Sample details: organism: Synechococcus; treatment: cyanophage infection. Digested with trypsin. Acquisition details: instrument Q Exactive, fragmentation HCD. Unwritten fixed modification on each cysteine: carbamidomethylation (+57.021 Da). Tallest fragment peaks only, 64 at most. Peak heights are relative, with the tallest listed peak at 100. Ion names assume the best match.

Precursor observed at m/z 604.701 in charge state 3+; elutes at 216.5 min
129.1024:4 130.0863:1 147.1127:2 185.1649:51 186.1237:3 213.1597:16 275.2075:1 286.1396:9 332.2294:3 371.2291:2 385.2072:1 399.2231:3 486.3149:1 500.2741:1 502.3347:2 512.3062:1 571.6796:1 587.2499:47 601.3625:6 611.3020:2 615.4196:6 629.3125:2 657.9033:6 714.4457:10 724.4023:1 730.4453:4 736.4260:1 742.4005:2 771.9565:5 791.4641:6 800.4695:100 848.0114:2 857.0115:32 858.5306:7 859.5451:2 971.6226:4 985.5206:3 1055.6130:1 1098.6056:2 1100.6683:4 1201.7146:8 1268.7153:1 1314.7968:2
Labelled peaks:
y1+ +K: 147.1127
y2+ +K: 275.2075
y3+ +G: 332.2294
y5+ +GL: 502.3347
y6+ +L: 615.4196
y7+ +D: 730.4453
y9+ +LK: 971.6226
y9++: 486.3149
y10+ +E: 1100.6683
y11+ +T: 1201.7146
y11++: 601.3625
y12+ +L: 1314.7968
y12++: 657.9033
y13++ +L: 714.4457
y14++ +D: 771.9565
y15++ +G: 800.4695
y16++ +L: 857.0115
y16+++: 571.6796
b2+ +VL: 213.1597
b4+ +GD: 385.2072
y1-H2O+: 129.1024
y1-NH3+: 130.0863
y15-H2O++: 791.4641
y16-H2O++: 848.0114
a2+: 185.1649
internal GK: 186.1237
internal LGD: 286.1396
internal ELK: 371.2291
internal LGDL: 399.2231
Ranking:
  VLGDLLTELKDLGLGKK, secure
Mods: none; Matched intensity: 80%; Bonds covered: 14 of 16; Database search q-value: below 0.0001